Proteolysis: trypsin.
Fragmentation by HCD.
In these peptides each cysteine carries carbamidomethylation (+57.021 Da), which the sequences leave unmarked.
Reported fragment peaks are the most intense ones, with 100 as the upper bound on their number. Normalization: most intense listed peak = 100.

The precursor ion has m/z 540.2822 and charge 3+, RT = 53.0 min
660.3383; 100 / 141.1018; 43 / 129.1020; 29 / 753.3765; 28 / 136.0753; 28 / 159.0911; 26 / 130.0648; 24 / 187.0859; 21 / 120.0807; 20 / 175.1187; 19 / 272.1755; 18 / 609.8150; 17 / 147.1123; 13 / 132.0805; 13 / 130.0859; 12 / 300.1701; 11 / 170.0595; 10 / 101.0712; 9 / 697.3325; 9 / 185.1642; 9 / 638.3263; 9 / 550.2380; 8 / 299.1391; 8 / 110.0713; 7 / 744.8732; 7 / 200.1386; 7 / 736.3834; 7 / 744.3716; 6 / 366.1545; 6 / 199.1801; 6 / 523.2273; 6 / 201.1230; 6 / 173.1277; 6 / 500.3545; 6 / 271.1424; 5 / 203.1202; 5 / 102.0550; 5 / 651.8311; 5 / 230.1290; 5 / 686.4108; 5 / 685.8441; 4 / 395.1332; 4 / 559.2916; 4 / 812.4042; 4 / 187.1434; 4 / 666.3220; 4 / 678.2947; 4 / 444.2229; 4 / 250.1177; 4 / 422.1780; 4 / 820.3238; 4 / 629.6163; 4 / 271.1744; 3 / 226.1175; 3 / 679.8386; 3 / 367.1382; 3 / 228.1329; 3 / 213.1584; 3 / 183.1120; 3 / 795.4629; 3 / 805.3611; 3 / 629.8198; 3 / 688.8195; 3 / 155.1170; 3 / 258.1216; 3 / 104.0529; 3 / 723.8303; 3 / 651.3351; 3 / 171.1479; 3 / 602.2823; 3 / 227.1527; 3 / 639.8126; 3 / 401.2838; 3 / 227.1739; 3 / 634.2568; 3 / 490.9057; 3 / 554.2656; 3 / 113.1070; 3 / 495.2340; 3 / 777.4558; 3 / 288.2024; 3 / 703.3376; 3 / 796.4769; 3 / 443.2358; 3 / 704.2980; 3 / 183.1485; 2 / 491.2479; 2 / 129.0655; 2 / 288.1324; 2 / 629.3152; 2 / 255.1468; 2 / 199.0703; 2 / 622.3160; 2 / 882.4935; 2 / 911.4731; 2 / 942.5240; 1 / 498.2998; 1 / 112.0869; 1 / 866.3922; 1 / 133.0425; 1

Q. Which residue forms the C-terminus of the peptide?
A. Arginine, R.

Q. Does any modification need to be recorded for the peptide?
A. No.

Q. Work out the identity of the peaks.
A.
175.1187: y1+
288.2024: y2+
401.2838: y3+
500.3545: y4+
686.4108: y6+
559.2916: y9++
609.8150: y10++
660.3383: y11++
753.3765: y12++
300.1701: b2+
666.3220: b11++
271.1744: y2-NH3+
651.3351: y11-H2O++
651.8311: y11-NH3++
744.3716: y12-H2O++
272.1755: a2+
102.0550: E immonium
112.0869: R-NH3 immonium
133.0425: C(cam) immonium
159.0911: W immonium
744.8732: y12-H2O++ M+1

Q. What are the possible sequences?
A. LWTTCRDGEVLLR - 99%

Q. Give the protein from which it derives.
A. Long-chain-fatty-acid--CoA ligase ACSBG2 (ACSBG2, Q5FVE4), residues 27 to 39.